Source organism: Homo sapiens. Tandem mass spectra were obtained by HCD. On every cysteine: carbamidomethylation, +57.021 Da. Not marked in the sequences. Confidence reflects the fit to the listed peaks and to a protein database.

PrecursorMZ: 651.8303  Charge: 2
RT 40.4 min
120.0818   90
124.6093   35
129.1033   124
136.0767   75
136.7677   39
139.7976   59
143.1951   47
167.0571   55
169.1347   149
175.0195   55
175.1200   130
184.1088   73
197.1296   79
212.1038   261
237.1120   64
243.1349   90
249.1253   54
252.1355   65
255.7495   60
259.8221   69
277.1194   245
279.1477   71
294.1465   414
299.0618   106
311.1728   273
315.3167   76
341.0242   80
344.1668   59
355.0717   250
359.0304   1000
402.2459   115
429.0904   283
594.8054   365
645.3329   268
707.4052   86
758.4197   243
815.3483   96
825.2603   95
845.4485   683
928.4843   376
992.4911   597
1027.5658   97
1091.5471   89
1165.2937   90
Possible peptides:
* NPVM[+15.9949]SLQDQVR - confident
PTMs: oxidation on M4
Molecular formula: C53H91N17O19S
Precursor error: +4.8 ppm
Explained intensity: 54%
Protein match: Heparan sulfate 2-O-sulfotransferase 1 (HS2ST1, Q7LGA3)
Protein's organism: Homo sapiens
Precursor neutral mass: 1301.646 Da
Order not shown by the fragments: Q7-D8, Q9-V10
What each peak is: 169.1347 = internal PV-CO, 175.1200 = y1, 184.1088 = a2, 197.1296 = internal PV, 212.1038 = b2, 294.1465 = b3-NH3, 311.1728 = b3, 344.1668 = internal PVM[+15.9949], 402.2459 = y3, 594.8054 = y10++, 645.3329 = y5, 758.4197 = y6, 845.4485 = y7, 928.4843 = y8-CH4SO, 992.4911 = y8, 1091.5471 = y9